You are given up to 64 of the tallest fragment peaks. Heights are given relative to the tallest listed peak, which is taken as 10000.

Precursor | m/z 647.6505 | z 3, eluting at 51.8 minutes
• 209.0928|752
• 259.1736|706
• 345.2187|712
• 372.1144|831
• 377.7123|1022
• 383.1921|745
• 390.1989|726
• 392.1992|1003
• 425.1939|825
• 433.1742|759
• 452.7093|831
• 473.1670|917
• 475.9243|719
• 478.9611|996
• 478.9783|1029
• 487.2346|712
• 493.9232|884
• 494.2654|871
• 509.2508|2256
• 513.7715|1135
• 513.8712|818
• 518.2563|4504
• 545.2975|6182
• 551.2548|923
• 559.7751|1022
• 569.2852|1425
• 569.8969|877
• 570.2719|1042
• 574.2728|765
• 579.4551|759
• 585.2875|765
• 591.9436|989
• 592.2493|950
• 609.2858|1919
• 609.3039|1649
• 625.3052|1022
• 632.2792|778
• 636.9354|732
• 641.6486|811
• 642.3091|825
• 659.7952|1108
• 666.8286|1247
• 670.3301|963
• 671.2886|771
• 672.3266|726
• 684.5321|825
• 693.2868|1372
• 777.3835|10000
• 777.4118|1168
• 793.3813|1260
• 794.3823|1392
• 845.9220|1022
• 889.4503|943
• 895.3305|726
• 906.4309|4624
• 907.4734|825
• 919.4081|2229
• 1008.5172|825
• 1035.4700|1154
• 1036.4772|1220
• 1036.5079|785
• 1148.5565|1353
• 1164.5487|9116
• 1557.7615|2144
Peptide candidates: {"DHIKDPSLEEMTEAAVR": 0.99}
Chemical formula: C81H133N23O30S; Monoisotopic mass: 1939.9309 Da; Error: -0.7 ppm; Intensity explained: 54%; Backbone bonds with an ion: 8 of 16; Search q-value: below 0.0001; Neutral mass: 1939.930 Da; Residues the ladder does not order: D1-K4, P6-S7, M11-T12, E13-A14, A15-R17
Interpreted peaks:
345.2187	y3
545.2975	y5
777.3835	y7
906.4309	y8
1035.4700	y9
1148.5565	y10
666.8286	y12++
494.2654	b4
609.3039	b5
793.3813	b7
518.2563	b9++
1164.5487	b10
1557.7615	y14-H2O
889.4503	b8-NH3
509.2508	b9-H2O++
574.2728	b10-NH3++
641.6486	parent-H2O+++
433.1742	int MTEA
1036.4772	y9 M+1

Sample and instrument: The sample originates from Bos taurus. Proteins were cut into peptides with trypsin. The data come from timsTOF.